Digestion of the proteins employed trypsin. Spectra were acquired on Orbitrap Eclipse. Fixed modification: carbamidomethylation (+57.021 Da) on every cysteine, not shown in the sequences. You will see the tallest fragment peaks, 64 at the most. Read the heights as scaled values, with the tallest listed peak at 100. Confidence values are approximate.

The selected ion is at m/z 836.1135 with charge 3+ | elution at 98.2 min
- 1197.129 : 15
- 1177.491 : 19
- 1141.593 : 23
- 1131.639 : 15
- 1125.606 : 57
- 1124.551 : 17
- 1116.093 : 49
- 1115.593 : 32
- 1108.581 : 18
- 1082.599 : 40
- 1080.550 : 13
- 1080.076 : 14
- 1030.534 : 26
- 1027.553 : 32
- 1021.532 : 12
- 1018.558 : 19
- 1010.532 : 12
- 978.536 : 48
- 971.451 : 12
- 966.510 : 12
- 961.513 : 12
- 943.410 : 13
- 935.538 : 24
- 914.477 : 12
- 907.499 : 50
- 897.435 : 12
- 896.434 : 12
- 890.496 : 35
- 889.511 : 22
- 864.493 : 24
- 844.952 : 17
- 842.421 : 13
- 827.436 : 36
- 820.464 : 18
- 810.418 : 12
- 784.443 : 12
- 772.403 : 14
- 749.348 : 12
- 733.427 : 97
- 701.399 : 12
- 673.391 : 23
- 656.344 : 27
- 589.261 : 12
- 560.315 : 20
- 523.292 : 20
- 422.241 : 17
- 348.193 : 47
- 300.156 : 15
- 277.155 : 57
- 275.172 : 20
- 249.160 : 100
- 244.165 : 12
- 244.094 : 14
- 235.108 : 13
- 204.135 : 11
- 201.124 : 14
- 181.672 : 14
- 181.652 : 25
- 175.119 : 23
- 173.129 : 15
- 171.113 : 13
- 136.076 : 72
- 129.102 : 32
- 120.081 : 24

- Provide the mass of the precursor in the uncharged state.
  That works out to 2505.319 Da: (m/z − 1.00728) × 3.

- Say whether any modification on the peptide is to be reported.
  None to report.

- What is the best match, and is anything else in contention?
  LYAVELEHYEKLEGVPLTFAGK
P(correct): 0.99
Other candidates: none

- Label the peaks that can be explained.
  249.160 a2 | 733.427 y7 | 136.076 Y immonium | 277.155 b2 | 1116.093 y20 2+ M+1 | 348.193 b3 | 129.102 y1-H2O | 1115.593 y20 2+ | 1030.534 y18 2+ | 120.081 F immonium | 889.511 y9 | 275.172 y3 | 523.292 y5 | 1018.558 y10 | 844.952 y15 2+ | 422.241 y4 | 300.156 int. AVE | 1131.639 y11 | 1197.129 y21 2+ | 1080.076 y19 2+ | 171.113 int. AV | 235.108 int. YA | 1021.532 y18-H2O 2+ | 204.135 y2

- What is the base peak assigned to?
  m/z 249.160 represents a2, namely the first 2 residues (LY), charge 1+, minus CO.

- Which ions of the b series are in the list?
  b2 and b3.

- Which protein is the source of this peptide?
  Proteasome subunit beta (prcB, P9WHT9), residues 115 to 136.